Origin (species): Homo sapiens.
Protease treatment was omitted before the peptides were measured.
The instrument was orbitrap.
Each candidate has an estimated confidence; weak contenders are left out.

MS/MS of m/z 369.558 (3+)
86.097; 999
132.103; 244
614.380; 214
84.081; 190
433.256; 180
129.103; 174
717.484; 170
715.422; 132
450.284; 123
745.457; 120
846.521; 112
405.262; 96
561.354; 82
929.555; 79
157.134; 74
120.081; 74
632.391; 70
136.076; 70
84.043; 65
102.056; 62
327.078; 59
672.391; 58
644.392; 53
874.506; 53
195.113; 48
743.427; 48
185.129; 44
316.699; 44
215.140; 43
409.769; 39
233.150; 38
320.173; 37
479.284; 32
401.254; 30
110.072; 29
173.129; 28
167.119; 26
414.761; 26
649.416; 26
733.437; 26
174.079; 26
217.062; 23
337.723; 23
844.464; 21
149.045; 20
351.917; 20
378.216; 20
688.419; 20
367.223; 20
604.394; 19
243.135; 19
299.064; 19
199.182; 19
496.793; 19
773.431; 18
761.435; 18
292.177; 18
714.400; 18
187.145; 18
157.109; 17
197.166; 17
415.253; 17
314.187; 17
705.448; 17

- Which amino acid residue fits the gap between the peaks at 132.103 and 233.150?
  That is a gap of 101.047, so it matches threonine (T) (residue mass 101.048).

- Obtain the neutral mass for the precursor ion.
  Evaluating 3 × (m/z − 1.00728) gives 1105.652 Da.

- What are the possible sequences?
  RYIKALETL (confidence 0.99)

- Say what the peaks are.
  - 84.04: E-H2O immonium
- 84.08: K-NH3 immonium
- 86.10: L/I immonium
- 102.06: E immonium
- 132.10: y1
- 136.08: Y immonium
- 157.13: internal-AL-CO
- 185.13: internal-AL
- 215.14: y2-H2O
- 233.15: y2
- 243.14: internal-LE
- 292.18: a2
- 316.70: b5(2+)
- 320.17: b2
- 405.26: a3
- 415.25: b3-H2O
- 433.26: b3
- 479.28: b8-H2O(2+)
- 561.35: b4
- 604.39: a5
- 614.38: b5-H2O
- 632.39: b5
- 846.52: a7
- 874.51: b7

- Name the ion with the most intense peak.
  The peak at m/z 86.097 is L/I immonium: the immonium ion of leucine or isoleucine.

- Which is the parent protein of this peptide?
  DNA repair protein RAD50 (RAD50, Q92878), residues 184 to 192.

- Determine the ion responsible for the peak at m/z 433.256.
  That's b3 at m/z 433.256, in other words the first 3 residues (RYI), charge 1+.

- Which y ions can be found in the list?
  y1 and y2.